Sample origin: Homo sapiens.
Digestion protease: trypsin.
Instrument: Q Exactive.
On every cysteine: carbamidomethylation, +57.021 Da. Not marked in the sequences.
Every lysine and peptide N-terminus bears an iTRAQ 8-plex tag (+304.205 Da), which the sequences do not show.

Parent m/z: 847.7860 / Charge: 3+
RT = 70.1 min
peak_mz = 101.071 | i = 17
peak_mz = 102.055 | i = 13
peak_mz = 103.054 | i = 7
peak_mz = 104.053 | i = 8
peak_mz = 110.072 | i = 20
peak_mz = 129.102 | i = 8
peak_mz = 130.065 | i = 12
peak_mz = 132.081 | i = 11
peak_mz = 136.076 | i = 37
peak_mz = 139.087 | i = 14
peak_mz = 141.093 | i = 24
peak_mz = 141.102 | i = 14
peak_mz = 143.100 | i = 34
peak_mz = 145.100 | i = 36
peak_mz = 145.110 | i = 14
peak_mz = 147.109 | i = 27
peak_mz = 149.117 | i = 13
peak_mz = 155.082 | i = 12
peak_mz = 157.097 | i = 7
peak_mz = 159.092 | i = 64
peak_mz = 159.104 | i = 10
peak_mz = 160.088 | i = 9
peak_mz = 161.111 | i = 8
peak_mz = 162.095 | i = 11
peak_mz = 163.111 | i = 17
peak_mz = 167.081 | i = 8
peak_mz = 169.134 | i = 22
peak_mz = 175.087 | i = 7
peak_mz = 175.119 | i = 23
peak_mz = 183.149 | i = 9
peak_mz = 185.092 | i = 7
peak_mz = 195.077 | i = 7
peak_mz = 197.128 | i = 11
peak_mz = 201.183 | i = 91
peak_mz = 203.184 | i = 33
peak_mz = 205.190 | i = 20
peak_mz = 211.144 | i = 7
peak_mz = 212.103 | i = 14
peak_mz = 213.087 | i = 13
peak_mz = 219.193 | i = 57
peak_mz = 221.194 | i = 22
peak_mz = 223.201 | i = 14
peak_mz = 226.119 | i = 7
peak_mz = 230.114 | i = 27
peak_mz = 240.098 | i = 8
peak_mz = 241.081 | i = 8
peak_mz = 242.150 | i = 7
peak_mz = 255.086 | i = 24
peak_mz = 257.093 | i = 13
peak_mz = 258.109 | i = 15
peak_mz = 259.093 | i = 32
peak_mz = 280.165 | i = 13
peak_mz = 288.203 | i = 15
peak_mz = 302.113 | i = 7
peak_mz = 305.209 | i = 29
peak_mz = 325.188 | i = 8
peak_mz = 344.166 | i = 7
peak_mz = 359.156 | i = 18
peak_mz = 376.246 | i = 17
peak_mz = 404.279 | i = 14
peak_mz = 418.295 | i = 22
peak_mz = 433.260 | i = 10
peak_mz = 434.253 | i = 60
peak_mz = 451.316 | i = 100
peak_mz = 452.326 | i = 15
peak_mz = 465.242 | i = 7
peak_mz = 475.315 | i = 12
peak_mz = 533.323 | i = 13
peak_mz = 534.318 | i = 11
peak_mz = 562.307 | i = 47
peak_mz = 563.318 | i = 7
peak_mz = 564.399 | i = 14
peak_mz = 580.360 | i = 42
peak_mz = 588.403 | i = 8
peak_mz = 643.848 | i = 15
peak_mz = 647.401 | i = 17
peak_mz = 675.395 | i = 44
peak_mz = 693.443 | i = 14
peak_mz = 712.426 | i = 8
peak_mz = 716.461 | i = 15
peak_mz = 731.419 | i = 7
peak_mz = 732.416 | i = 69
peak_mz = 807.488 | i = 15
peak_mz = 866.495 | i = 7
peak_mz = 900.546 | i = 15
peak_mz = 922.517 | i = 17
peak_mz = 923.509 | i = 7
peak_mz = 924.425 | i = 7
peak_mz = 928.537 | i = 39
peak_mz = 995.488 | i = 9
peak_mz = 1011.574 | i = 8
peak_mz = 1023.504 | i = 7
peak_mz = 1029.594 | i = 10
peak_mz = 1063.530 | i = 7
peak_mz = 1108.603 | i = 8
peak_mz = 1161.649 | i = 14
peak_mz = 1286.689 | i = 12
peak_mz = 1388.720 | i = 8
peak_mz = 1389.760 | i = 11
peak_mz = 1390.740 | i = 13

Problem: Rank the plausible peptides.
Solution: EQLGPVTQEFWDNLEK (very strong)

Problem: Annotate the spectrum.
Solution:
m/z 451.316: y1
m/z 580.360: y2
m/z 693.443: y3
m/z 807.488: y4
m/z 922.517: y5
m/z 1108.603: y6
m/z 434.253: b1
m/z 562.307: b2
m/z 675.395: b3
m/z 732.416: b4
m/z 928.537: b6
m/z 1029.594: b7
m/z 1286.689: b9
m/z 1011.574: b7-H2O
m/z 534.318: a2
m/z 647.401: a3
m/z 900.546: a6
m/z 359.156: internal TQE
m/z 101.071: immonium Q
m/z 102.055: immonium E
m/z 159.092: immonium W
m/z 305.209: intact tag

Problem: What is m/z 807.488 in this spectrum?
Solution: The ion observed at m/z 807.488 is y4. It represents the last 4 residues (NLEK), charge 1+.

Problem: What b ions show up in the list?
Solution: b1, b2, b3, b4, b6, b7 and b9.

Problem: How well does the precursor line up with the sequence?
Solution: With a calculated m/z of 847.7864, the error comes to -0.4 ppm.

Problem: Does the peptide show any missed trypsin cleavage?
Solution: No missed cleavages.